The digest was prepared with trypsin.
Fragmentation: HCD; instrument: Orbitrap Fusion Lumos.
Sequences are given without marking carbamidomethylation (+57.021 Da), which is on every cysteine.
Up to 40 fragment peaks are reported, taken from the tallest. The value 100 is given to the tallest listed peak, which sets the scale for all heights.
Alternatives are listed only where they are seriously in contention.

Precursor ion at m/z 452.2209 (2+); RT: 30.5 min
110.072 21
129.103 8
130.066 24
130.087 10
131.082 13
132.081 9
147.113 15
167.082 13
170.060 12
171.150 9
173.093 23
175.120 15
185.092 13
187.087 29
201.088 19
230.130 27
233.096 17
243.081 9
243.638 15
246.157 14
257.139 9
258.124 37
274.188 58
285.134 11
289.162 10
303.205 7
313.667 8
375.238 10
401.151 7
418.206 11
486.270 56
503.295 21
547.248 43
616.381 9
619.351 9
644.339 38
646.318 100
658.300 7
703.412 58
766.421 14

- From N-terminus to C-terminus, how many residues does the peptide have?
  Residue count: 7.

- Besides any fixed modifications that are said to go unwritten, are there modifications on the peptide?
  No.

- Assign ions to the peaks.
  - y1+ +R, 175.12
- y2+ +N, 289.16
- y3+ +E, 418.21
- y4+ +E, 547.25
- y5+ +V, 646.32
- b2+ +AW, 258.12
- a2+, 230.13

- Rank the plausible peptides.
  AWVEENR
Confidence: secure, 98%

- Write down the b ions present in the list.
  b2.